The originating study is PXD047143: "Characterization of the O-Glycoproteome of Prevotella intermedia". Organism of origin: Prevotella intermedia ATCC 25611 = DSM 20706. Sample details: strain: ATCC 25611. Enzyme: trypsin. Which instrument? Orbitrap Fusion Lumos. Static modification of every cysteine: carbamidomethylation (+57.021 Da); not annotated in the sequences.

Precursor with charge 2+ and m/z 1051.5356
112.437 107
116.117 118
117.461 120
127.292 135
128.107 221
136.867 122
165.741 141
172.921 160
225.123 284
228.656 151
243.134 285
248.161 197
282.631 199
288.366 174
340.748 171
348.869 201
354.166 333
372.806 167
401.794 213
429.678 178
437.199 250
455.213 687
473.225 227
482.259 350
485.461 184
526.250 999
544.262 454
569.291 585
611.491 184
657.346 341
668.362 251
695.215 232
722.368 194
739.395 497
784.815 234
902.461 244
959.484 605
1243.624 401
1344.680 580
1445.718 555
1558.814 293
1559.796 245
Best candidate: [Acetyl]-ISETALTTGNIGYAVSSFTK - probable, 85%
Mods: acetylation on the N-terminus | Cleavages seen: 13 of 19 | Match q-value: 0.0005
Matched peaks: 128.11 -> a1; 225.12 -> b2-H2O; 243.13 -> b2; 248.16 -> y2; 354.17 -> b3-H2O; 455.21 -> b4-H2O; 473.23 -> b4; 482.26 -> y4; 526.25 -> b5-H2O; 544.26 -> b5; 569.29 -> y5; 657.35 -> b6; 668.36 -> y6; 722.37 -> y7-NH3; 739.40 -> y7; 902.46 -> y8; 959.48 -> y9; 1243.62 -> y12; 1344.68 -> y13; 1445.72 -> y14; 1558.81 -> y15